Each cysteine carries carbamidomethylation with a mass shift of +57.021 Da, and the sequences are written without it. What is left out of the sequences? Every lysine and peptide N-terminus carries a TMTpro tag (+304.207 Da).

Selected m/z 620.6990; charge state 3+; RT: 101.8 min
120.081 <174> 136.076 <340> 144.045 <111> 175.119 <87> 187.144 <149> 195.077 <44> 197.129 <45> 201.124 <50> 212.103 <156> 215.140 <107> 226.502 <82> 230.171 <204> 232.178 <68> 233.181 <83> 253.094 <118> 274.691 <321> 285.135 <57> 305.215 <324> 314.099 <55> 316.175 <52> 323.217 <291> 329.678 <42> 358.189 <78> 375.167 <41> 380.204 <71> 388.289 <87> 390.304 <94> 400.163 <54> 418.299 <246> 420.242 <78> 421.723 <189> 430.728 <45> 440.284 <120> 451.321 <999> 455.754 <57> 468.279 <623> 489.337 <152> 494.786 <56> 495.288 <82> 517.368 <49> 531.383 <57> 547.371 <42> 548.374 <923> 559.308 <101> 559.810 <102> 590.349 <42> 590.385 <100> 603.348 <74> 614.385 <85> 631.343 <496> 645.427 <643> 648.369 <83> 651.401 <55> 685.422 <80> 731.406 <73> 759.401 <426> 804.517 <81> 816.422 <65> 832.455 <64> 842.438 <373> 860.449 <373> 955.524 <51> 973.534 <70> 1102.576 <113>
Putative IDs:
* YYQTIEIPPK (0.99)
Mods: only the fixed ones; Chemical formula: C76[13C]14H140N14[15N]4O23; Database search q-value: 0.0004; From protein: Complement C3 (C3, P01026)
Fragment ions: 451.321: y1, 548.374: y2, 274.691: y2(2+), 645.427: y3, 323.217: y3(2+), 468.279: b1, 631.343: b2, 759.401: b3, 860.449: b4, 973.534: b5, 1102.576: b6, 842.438: b4-H2O, 955.524: b5-H2O, 440.284: a1, 603.348: a2, 731.406: a3, 832.455: a4, 187.144: internal-TI-CO, 197.129: internal-TI-H2O, 215.140: internal-TI, 136.076: immonium Y, 305.215: cleaved tag

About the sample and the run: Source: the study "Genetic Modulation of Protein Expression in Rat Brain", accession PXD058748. Organism of origin: Rattus norvegicus. The proteins were cleaved with trypsin. Tandem mass spectra were obtained on Orbitrap Fusion by means of HCD fragmentation.